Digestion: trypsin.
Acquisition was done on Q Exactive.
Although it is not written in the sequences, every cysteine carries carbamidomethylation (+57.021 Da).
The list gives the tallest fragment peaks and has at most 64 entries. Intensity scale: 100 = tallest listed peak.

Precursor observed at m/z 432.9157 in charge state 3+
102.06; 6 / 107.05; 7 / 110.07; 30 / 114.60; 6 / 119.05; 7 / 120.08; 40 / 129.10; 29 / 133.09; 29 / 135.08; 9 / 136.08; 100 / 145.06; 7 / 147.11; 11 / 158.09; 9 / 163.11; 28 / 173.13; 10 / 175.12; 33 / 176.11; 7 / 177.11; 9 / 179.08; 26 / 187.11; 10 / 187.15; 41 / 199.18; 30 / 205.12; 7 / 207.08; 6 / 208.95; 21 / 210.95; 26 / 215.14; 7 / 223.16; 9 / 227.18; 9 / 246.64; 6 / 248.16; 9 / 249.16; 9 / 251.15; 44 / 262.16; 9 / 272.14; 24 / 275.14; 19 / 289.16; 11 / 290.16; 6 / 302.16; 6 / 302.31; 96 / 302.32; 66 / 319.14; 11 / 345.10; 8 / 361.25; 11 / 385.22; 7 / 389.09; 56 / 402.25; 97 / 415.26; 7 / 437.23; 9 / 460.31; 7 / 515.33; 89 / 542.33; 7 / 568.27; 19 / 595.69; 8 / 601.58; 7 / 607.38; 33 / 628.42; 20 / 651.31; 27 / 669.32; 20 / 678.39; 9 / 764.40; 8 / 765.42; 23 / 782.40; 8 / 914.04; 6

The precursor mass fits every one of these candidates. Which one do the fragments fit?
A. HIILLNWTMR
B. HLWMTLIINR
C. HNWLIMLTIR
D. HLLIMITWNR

B: HLWMTLIINR.

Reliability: secure, 99%
Peak labels: 175.12 [y1] | 289.16 [y2] | 402.25 [y3] | 515.33 [y4] | 628.42 [y5] | 251.15 [b2] | 437.23 [b3] | 568.27 [b4] | 669.32 [b5] | 782.40 [b6] | 158.09 [y1-NH3] | 272.14 [y2-NH3] | 385.22 [y3-NH3] | 651.31 [b5-H2O] | 764.40 [b6-H2O] | 223.16 [a2] | 110.07 [Imm-H]